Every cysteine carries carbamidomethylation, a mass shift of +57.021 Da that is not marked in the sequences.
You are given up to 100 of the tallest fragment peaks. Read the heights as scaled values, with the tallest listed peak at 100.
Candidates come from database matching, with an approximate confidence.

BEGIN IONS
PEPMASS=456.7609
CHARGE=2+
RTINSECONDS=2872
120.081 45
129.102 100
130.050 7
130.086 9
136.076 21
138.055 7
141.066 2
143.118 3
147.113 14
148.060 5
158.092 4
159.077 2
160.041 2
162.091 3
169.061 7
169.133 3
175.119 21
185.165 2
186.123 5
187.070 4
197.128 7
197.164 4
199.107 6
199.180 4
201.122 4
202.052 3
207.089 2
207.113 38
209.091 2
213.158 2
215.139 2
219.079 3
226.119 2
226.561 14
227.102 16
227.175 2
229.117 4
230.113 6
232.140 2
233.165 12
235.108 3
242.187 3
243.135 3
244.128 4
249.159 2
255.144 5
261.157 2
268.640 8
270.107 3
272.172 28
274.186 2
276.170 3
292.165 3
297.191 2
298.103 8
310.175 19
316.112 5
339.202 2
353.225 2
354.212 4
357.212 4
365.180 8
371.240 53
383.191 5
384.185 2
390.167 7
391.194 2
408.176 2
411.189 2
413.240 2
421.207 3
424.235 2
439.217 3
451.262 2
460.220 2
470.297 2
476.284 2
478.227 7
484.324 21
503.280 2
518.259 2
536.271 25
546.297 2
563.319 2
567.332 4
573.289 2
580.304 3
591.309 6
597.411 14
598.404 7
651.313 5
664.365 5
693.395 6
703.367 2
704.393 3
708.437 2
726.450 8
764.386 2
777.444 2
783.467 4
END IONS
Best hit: EGELLPVR [99%]
Elemental formula: C40H69N11O13
Calculated mass: 911.5076 Da
Intensity explained: 22%
Bond coverage: 7 of 7
Species: Fervidobacterium pennivorans
Measured neutral mass: 911.507 Da
Order taken from the database: none
What each peak is:
y1-NH3 158.09
a2 159.08
b2-H2O 169.06
y1 175.12
b2 187.07
y2 274.19
b3-H2O 298.10
b3 316.11
y3-NH3 354.21
y3 371.24
b4-H2O 411.19
internal GELL 413.24
y4 484.32
y5 597.41
y6-H2O 708.44
y6 726.45
y7 783.47
Likely interfering peptide: SFKDLLKPEYK (3+), giving y1 147.11, b2 235.11, y2 310.18, y3 439.22, b4 478.23, y4 536.27, b5 591.31, y5 664.37, b6 704.39, y6 777.44

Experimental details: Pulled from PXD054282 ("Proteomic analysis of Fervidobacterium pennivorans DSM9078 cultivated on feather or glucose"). Sampled organism(s): Fervidobacterium pennivorans DSM 9078. Experimental condition: strain: DSM 9078; genome: CP003260. The proteins underwent trypsin digestion. Mass spectrometer used: Orbitrap Exploris 480.